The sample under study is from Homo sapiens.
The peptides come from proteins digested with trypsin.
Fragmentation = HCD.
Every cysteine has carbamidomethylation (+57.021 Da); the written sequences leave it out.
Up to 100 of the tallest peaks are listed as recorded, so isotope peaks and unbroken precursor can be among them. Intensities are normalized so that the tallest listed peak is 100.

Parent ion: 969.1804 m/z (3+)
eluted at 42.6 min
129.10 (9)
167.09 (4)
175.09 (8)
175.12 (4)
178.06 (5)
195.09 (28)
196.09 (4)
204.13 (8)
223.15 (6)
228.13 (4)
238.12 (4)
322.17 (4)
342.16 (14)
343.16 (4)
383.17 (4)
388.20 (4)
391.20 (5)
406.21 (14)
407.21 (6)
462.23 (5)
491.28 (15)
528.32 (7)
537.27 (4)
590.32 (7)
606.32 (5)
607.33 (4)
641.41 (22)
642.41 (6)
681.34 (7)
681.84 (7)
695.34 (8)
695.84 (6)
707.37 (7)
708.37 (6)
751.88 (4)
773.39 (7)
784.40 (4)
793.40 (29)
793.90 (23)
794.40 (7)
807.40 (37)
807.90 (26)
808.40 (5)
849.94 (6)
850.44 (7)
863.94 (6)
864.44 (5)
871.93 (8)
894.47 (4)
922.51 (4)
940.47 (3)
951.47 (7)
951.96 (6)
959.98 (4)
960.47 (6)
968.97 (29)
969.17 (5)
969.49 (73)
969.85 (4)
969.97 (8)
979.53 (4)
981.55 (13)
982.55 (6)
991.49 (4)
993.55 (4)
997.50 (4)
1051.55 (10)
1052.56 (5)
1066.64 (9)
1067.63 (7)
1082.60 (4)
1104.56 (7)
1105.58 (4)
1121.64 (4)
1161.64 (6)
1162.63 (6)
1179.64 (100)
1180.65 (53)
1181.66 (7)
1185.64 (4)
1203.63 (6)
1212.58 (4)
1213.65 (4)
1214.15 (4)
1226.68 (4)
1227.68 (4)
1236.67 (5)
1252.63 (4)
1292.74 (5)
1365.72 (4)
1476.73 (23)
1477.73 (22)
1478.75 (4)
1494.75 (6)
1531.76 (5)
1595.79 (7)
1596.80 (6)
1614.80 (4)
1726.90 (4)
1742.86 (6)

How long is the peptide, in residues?
Peptide length = 27 residues.

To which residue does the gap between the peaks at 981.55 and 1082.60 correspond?
It works out to 101.05, which fits threonine (T) (residue mass 101.05).

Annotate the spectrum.
y4 = 528.32, y5 = 641.41, y8 = 981.55, y8++ = 491.28, y9 = 1082.60, y10 = 1179.64, y10++ = 590.32, y11 = 1292.74, y22++ = 1213.65, y25+++ = 894.47, b3 = 322.17, b6 = 537.27, b10 = 991.49, b11 = 1104.56, b12 = 1203.63, b15 = 1476.73, b16++ = 807.40, b17++ = 863.94, y1-H2O = 129.10, y10-H2O = 1161.64, y10-NH3 = 1162.63, b4-H2O = 391.20, b5-H2O = 462.23, b12-H2O = 1185.64, b16-H2O = 1595.79, p+++ = 969.17, int. NL = 228.13, y5 isotope = 642.41, b16++ isotope = 807.90, b16++ 2nd isotope = 808.40, b17++ isotope = 864.44, y8 isotope = 982.55, y10 isotope = 1180.65, y10 2nd isotope = 1181.66, y22++ isotope = 1214.15, b15 isotope = 1477.73, b16-H2O isotope = 1596.80

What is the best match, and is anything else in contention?
[Gln->pyro-Glu]-QLPSAGPDKNLVTGDHIPTPQDLPQRK
Estimated probability: 0.99
Alternatives: -